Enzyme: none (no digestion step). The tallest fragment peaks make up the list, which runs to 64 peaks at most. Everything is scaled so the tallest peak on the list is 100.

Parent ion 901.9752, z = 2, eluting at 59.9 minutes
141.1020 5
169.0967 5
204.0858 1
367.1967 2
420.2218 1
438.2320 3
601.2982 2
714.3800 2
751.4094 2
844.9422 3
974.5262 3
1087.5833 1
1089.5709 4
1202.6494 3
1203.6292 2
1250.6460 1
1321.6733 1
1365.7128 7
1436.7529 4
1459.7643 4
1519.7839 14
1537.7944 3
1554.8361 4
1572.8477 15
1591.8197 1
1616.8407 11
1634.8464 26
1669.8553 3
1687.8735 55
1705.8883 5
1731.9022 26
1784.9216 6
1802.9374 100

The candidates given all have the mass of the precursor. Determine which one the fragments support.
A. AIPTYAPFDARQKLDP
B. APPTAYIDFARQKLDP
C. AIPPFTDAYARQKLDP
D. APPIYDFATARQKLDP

APPTAYIDFARQKLDP, choice B. Count the b and y ions that match: 7 for A, 15 for B, 5 for C and 8 for D.

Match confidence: secure
Peak identities:
141.1020: a(2)+
169.0967: b(2)+
367.1967: b(4)+
420.2218: b(5)-H2O+
438.2320: b(5)+
601.2982: b(6)+
714.3800: b(7)+
1089.5709: y(9)+
1202.6494: y(10)+
1365.7128: y(11)+
1436.7529: y(12)+
1459.7643: b(13)+
1519.7839: y(13)-H2O+
1537.7944: y(13)+
1554.8361: b(14)-H2O+
1572.8477: b(14)+
1616.8407: y(14)-H2O+
1634.8464: y(14)+
1669.8553: b(15)-H2O+
1687.8735: b(15)+
1731.9022: y(15)+
1802.9374: parent+